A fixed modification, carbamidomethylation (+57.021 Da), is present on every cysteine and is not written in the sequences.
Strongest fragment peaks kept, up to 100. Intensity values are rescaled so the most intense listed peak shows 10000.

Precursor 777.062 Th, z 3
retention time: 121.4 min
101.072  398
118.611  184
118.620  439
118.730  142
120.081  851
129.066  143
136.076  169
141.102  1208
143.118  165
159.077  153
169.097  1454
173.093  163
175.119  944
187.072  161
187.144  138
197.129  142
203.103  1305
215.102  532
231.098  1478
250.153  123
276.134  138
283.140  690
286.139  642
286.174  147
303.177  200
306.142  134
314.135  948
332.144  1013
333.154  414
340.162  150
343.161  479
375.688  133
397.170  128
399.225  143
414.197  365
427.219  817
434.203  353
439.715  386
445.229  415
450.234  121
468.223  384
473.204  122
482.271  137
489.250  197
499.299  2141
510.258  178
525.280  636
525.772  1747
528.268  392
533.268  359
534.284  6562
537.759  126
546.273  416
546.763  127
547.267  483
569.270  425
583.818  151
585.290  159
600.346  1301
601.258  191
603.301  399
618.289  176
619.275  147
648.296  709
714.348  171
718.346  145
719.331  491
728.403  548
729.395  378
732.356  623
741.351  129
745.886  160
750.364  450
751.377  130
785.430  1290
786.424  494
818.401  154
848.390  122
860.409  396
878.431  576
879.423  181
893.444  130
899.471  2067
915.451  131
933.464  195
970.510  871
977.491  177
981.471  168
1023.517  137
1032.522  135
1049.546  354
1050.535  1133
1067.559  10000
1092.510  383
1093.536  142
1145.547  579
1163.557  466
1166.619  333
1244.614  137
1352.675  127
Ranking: {"TETITGFQVDAVPANGQTPVQR": "99%"}
Molecular formula: C100H161N29O35 | Theoretical neutral mass: 2328.1710 Da | Share of listed intensity explained: 85% | Bond coverage: 19 of 21 | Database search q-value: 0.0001 | Protein match: Fibronectin (FN1, G7N8U7) | Protein's organism: Macaca mulatta | Observed mass: 2328.164 Da | Residues whose order the peaks leave open: T1-E2, P19-V20
Fragment annotation:
175.119: y1
303.177: y2
499.299: y4
250.153: y4 2+
600.346: y5
728.403: y6
785.430: y7
899.471: y8
450.234: y8 2+
970.510: y9
1067.559: y10
534.284: y10 2+
1166.619: y11
583.818: y11 2+
1352.675: y13
231.098: b2
332.144: b3
445.229: b4
546.273: b5
603.301: b6
750.364: b7
878.431: b8
977.491: b9
1092.510: b10
1163.557: b11
482.271: y4-NH3
1049.546: y10-H2O
1050.535: y10-NH3
525.280: y10-H2O 2+
525.772: y10-NH3 2+
314.135: b3-H2O
427.219: b4-H2O
528.268: b5-H2O
585.290: b6-H2O
732.356: b7-H2O
860.409: b8-H2O
1145.547: b11-H2O
1244.614: b12-H2O
203.103: a2
141.102: int PA-CO
159.077: int TG
169.097: int PA
187.072: int DA
197.129: int VP
215.102: int VD
276.134: int FQ
283.140: int PAN
286.139: int VDA
306.142: int TGF
333.154: int GFQ
340.162: int PANG
343.161: int QVD
414.197: int QVDA
434.203: int TGFQ
468.223: int PANGQ
569.270: int PANGQT
101.072: imm. Q
120.081: imm. F

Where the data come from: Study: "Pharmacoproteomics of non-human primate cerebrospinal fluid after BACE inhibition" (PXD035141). The sample analysed here came from Macaca mulatta. Recorded for this sample: material: cerebrospinal fluid. The protease used was trypsin. Fragment spectra were generated by HCD and measured on Q Exactive.